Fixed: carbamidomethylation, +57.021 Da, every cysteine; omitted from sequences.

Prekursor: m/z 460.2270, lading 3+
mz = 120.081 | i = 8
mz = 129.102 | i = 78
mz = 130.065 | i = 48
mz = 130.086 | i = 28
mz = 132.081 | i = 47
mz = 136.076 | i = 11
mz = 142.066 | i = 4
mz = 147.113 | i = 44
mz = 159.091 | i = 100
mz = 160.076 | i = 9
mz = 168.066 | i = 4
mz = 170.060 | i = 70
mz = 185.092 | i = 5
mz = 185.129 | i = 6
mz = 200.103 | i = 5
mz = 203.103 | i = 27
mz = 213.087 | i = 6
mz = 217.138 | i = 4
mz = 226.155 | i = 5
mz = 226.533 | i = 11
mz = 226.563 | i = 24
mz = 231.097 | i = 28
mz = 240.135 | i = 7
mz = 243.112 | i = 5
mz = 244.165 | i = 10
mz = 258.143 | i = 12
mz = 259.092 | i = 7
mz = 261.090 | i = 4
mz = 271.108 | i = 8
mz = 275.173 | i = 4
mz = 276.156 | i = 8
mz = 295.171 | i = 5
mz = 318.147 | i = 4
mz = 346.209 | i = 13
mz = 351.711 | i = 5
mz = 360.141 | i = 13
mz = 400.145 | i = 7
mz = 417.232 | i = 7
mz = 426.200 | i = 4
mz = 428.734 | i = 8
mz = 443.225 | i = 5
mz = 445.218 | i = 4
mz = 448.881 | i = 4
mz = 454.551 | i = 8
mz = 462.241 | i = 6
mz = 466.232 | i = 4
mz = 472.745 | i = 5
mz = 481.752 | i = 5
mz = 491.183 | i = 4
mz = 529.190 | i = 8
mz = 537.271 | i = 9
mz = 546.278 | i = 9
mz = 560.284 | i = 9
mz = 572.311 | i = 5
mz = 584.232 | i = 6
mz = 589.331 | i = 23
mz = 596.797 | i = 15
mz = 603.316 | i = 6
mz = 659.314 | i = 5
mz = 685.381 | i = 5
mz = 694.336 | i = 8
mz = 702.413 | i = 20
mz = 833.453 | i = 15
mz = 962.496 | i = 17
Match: WTEEMLKDAQK, probability 99%
Chemical formula: C60H95N15O20S
Theoretical neutral mass: 1377.6599 Da
Precursor mass error: -0.5 ppm
Explained intensity: 50%
Bond coverage: 9 of 10
Residues the ladder does not order: K7-D8
Explained peaks: 159.091 [W immonium] | 129.102 [y1-H2O] | 147.113 [y1] | 130.086 [y1-NH3] | 589.331 [y5] | 702.413 [y6] | 962.496 [y8] | 596.797 [y10++] | 833.453 [y7] | 346.209 [y3] | 360.141 [TEE internal] | 258.143 [y2-NH3] | 537.271 [y9-H2O++] | 546.278 [y9++] | 454.551 [parent-NH3+++] | 417.232 [y7++] | 481.752 [y8++] | 472.745 [y8-H2O++] | 351.711 [y6++] | 572.311 [y5-NH3] | 295.171 [y5++] | 443.225 [y4-H2O] | 685.381 [y6-NH3] | 275.173 [y2] | 491.183 [TEEM internal]

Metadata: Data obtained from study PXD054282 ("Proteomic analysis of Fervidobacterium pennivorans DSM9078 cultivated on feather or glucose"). The origin of the sample is Fervidobacterium pennivorans DSM 9078. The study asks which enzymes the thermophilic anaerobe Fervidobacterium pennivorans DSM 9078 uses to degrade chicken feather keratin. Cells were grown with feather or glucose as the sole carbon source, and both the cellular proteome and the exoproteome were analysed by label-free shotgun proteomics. Conditions of this sample: strain: DSM 9078; genome: CP003260. Protein digestion was performed with trypsin. Measured on Orbitrap Exploris 480.